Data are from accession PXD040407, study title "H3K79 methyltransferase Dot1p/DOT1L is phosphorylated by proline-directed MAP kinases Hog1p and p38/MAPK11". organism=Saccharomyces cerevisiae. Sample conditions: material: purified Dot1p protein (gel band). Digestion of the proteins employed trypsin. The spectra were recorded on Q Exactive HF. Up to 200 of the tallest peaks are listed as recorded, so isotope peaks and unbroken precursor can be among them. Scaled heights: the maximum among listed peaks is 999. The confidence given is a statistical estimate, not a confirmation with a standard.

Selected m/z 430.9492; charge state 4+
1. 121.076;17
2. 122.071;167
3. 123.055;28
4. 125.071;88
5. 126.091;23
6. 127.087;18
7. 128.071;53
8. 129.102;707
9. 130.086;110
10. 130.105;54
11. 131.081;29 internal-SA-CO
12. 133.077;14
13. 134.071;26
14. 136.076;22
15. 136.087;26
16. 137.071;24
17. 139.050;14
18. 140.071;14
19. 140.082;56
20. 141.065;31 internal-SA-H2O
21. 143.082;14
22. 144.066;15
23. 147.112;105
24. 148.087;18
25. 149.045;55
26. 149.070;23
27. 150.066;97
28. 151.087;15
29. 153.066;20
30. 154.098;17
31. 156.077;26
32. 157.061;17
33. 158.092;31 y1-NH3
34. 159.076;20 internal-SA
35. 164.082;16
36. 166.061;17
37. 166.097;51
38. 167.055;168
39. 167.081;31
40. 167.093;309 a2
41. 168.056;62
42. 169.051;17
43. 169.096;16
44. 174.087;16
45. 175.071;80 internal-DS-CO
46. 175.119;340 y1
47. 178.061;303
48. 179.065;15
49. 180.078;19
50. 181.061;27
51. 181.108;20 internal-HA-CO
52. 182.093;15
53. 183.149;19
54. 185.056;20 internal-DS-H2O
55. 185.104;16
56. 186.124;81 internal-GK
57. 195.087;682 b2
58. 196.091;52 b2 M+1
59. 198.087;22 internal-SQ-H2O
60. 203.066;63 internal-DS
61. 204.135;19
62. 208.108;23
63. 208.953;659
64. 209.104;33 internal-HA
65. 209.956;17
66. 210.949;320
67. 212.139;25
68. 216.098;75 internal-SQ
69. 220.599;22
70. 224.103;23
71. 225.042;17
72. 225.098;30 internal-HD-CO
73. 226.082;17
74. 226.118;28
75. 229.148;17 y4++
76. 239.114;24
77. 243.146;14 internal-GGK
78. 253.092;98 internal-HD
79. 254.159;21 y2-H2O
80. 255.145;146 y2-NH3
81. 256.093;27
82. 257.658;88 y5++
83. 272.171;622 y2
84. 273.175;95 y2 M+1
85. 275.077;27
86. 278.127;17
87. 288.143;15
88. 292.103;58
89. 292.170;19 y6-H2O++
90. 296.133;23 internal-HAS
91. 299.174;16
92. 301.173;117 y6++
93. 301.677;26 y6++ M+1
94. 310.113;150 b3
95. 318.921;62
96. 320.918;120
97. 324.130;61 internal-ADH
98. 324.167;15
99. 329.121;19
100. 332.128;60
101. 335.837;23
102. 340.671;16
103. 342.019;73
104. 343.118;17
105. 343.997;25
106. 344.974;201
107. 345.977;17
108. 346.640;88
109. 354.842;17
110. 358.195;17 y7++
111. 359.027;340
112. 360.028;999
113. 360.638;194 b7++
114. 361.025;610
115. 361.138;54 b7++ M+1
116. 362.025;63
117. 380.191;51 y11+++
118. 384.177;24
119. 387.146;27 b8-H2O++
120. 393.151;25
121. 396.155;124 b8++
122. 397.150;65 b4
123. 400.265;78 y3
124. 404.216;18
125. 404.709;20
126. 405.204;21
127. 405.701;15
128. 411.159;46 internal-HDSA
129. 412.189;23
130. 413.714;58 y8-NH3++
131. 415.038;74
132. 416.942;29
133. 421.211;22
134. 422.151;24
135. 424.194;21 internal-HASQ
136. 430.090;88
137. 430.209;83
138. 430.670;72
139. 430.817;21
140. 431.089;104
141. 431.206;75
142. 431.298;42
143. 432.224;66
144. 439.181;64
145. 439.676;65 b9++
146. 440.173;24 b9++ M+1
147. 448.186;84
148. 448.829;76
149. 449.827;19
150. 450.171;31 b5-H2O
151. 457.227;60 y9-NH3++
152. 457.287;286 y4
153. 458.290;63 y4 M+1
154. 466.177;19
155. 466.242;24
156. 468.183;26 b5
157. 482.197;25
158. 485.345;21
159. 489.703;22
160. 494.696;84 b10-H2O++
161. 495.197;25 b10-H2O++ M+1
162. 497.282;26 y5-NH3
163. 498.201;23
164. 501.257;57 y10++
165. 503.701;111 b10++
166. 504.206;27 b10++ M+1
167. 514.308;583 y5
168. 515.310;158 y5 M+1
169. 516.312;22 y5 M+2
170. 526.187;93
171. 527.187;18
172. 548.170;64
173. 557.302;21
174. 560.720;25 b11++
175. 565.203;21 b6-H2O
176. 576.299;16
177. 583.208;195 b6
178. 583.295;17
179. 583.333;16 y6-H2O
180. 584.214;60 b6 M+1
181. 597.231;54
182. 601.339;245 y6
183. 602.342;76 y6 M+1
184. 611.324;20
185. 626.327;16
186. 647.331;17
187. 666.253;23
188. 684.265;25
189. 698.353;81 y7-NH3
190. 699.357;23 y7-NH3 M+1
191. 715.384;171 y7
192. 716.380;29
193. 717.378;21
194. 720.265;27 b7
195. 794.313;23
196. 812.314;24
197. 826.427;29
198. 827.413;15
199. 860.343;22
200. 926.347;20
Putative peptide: GHDSADHASQNSGGKPR
How sure: 0.99
Modified residues: none
Calculated mass: 1719.7673 Da
Precursor mass error: +0.2 ppm
Intensity explained: 44%
Bonds covered: 15 of 16
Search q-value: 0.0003
Residues the ladder does not order: G1-H2